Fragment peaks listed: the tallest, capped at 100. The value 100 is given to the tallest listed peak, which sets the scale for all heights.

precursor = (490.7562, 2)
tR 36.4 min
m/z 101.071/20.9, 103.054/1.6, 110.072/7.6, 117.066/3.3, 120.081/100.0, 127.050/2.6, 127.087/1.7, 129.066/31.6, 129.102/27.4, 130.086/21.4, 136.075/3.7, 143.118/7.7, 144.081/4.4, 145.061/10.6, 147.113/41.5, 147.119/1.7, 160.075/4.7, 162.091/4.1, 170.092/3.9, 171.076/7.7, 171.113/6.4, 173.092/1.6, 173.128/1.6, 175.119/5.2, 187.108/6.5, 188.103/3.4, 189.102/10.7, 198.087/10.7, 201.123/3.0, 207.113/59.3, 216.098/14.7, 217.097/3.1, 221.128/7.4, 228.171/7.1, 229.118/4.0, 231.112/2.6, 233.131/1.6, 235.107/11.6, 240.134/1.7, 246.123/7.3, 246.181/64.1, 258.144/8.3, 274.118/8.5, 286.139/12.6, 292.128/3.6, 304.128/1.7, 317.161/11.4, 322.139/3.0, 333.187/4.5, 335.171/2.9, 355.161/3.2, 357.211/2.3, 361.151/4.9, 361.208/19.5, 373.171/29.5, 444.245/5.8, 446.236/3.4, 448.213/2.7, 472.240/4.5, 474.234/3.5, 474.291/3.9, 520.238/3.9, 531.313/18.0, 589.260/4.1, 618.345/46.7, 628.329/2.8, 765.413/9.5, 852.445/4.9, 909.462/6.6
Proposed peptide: AGSFSGIDVK
ID confidence: almost certain, 99%
Modifications: none
Formula: C43H69N11O15
Precursor mass error: +0.4 ppm
Explained intensity: 82%
Bonds covered: 9 of 9
Specificity: one end was not made by the enzyme
Marked peaks: 101.071 a2; 117.066 internal GS-CO; 120.081 immonium F; 127.050 internal GS-H2O; 129.066 b2; 129.102 y1-H2O; 130.086 y1-NH3; 143.118 internal GI-CO; 145.061 internal GS; 147.113 y1; 171.113 internal GI; 188.103 a3; 198.087 b3-H2O; 201.123 internal ID-CO; 207.113 internal SF-CO; 216.098 b3; 217.097 internal SF-H2O; 228.171 y2-H2O; 229.118 internal ID; 235.107 internal SF; 240.134 internal SGI-H2O; 246.181 y2; 258.144 internal SGI; 274.118 internal GSF-H2O; 286.139 internal GID; 292.128 internal GSF; 304.128 internal SFS-H2O; 322.139 internal SFS; 361.208 y3; 373.171 internal SGID; 446.236 y9-H2O 2+; 474.291 y4; 531.313 y5; 618.345 y6; 765.413 y7; 852.445 y8; 909.462 y9

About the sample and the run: Source species: Synechococcus elongatus PCC 7942 = FACHB-805. Proteins were cut into peptides with trypsin. Instrument used: Q Exactive.